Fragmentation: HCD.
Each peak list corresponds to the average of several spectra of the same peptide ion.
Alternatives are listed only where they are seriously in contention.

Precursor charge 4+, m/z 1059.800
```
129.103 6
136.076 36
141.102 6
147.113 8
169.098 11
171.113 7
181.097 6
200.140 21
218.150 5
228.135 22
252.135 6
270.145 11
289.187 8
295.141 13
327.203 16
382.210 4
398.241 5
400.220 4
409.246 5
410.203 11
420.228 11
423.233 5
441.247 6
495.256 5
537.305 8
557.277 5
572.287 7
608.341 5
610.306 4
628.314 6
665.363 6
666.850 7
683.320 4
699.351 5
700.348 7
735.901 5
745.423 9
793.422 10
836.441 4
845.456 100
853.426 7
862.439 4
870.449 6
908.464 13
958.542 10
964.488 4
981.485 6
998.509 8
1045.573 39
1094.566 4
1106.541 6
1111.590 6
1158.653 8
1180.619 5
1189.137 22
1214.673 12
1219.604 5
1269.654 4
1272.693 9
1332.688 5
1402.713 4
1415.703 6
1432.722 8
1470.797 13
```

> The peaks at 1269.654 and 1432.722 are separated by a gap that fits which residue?
The distance between the peaks is 163.068, which fits the residue mass of tyrosine (Y), 163.063.

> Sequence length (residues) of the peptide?
41 residues.

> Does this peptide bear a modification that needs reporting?
No modification to report.

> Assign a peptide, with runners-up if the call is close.
  NLVNMQGLQLTGYPATGTPPTIQQGANPTNISIPNTLMAAK (prob. 0.99)

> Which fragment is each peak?
129.103 y1-H2O, 136.076 Y immonium, 141.102 internal PA-CO, 147.113 y1, 169.098 internal PA, 171.113 internal GL, 200.140 a2, 218.150 y2, 228.135 b2, 252.135 internal PAT-H2O, 270.145 internal PAT, 289.187 y3, 327.203 b3, 400.220 internal QLTG, 409.246 internal PPTI, 420.228 y4, 423.233 y8 2+, 441.247 b4, 537.305 internal PPTIQ, 557.277 internal PNTLM, 572.287 b5, 628.314 internal PNTLMA, 665.363 internal PPTIQQ, 683.320 b6-NH3, 700.348 b6, 735.901 y14 2+, 845.456 y8, 853.426 b8-NH3, 870.449 b8, 958.542 y9, 981.485 b9-NH3, 998.509 b9, 1045.573 y10, 1094.566 b10-NH3, 1111.590 b10, 1158.653 y11, 1180.619 y23-NH3 2+, 1189.137 y23 2+, 1269.654 b12, 1272.693 y12, 1415.703 b13-NH3, 1432.722 b13, 1470.797 y14